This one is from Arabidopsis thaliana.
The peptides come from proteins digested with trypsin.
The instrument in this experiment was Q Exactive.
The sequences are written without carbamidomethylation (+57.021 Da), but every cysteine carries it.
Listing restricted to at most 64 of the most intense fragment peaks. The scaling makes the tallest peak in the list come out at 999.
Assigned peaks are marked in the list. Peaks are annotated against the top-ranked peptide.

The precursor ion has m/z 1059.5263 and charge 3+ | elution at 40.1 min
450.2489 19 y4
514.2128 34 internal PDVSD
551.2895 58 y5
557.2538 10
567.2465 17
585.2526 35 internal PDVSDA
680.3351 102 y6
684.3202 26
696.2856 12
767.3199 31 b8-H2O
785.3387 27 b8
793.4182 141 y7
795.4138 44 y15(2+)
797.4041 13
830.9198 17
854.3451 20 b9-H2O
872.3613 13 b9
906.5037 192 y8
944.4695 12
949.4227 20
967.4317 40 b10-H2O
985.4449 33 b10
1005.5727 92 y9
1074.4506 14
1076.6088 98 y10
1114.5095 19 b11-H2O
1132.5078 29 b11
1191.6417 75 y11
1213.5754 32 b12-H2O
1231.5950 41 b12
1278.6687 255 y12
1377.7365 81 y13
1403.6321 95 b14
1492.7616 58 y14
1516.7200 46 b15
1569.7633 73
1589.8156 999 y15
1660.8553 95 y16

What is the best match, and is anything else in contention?
ASEN(deam)GPDLSIFVGDLAPDVSDAVLLETFAGR (85%) / something else (15%)

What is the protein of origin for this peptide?
Polyadenylate-binding protein RBP47A (RBP47A, F4I3B3), residues 206 to 236; number of other genes with the same peptide: 3.

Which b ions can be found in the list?
b8, b9, b10, b11, b12, b14 and b15.

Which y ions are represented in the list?
y4, y5, y6, y7, y8, y9, y10, y11, y12, y13, y14, y15 and y16.